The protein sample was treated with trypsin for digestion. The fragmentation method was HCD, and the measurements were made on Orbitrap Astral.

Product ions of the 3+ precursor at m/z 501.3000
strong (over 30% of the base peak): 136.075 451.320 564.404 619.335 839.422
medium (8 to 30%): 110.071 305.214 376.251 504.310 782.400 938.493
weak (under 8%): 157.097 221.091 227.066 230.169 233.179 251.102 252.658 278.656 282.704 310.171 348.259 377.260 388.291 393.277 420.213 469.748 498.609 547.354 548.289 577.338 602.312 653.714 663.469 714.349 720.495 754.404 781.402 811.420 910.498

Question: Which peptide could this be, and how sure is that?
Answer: (tmtpro)-AQDYGVLK(tmtpro)
Confidence: 0.99

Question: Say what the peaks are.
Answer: immonium Y 136.075 | internal GV 157.097 | internal YG 221.091 | y2++ 282.704 | intact tag 305.214 | a1 348.259 | b1 376.251 | y1 451.320 | b2 504.310 | y2 564.404 | b3-NH3 602.312 | b3 619.335 | y3 663.469 | y4 720.495 | a4 754.404 | b4 782.400 | b5 839.422 | a6 910.498 | b6 938.493